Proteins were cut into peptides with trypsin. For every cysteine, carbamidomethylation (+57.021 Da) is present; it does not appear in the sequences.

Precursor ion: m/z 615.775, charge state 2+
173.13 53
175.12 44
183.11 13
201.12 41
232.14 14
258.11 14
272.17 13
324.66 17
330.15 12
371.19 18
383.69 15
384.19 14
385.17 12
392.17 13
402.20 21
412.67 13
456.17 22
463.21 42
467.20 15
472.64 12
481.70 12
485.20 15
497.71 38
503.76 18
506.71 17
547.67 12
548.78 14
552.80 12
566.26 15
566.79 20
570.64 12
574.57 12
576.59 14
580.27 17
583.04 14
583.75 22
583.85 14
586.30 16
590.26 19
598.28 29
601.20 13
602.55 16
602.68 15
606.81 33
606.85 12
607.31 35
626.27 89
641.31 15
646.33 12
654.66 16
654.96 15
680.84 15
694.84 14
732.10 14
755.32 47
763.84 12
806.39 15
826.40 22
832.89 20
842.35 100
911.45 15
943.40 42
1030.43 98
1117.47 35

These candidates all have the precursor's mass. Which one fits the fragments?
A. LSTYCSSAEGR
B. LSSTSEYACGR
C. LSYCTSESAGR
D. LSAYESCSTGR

(B)
Compare the matched b and y ions: 5 for A, 11 for B, 5 for C and 5 for D.

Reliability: 0.99
Fragment matches: 175.12 [y1], 232.14 [y2], 392.17 [y3], 463.21 [y4], 626.27 [y5], 755.32 [y6], 842.35 [y7], 943.40 [y8], 1030.43 [y9], 1117.47 [y10], 201.12 [b2], 412.67 [y7-H2O^2+], 506.71 [y9-H2O^2+], 183.11 [b2-H2O], 371.19 [b4-H2O], 173.13 [a2]